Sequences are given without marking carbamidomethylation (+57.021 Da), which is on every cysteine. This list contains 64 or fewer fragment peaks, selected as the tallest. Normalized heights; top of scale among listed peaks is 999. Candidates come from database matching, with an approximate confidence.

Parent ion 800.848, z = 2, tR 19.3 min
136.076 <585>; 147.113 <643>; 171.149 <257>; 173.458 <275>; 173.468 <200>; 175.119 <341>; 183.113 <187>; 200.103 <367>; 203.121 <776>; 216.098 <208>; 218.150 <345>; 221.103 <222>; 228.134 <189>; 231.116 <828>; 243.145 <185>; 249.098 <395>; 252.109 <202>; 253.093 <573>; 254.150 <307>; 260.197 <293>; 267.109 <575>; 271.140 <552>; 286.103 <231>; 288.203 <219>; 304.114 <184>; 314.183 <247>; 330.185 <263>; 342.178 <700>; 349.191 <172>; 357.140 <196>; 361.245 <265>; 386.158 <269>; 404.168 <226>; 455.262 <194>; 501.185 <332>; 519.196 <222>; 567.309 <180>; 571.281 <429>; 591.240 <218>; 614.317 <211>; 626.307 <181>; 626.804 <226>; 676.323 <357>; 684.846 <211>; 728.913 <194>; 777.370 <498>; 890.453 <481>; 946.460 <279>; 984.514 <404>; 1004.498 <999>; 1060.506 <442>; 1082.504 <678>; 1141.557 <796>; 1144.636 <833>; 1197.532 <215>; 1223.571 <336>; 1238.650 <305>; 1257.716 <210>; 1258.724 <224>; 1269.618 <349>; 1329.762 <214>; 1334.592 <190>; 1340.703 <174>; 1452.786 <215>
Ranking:
1. EHHDPYAMEAAMAK - secure
Modifications: none
Calculated monoisotopic mass: 1599.6810 Da
Matched intensity: 23%
Order not fixed by the main ion series: E1-H2, P5-A10
Fragment assignments:
136.076,immonium Y
147.113,y(1)+
218.150,y(2)+
249.098,b(2)-H2O+
267.109,b(2)+
349.191,y(3)+
386.158,b(3)-H2O+
404.168,b(3)+
501.185,b(4)-H2O+
519.196,b(4)+
591.240,b(10)++
1082.504,y(10)+
1197.532,y(11)+
1334.592,y(12)+
Probable second peptide in the scan: AAGAAIGSSRPVAETLK, charge 2, m/z 799.95; its peaks: b(3)+ 200.103, y(2)+ 260.197, b(4)+ 271.140, b(5)+ 342.178, y(3)+ 361.245, b(6)+ 455.262, y(11)+ 1144.636, b(14)+ 1238.650, y(12)+ 1257.716, b(16)+ 1452.786

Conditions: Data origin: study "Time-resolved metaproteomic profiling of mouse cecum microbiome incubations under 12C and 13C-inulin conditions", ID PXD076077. The proteins had been digested by trypsin. Fragmentation: HCD; instrument: Orbitrap Fusion.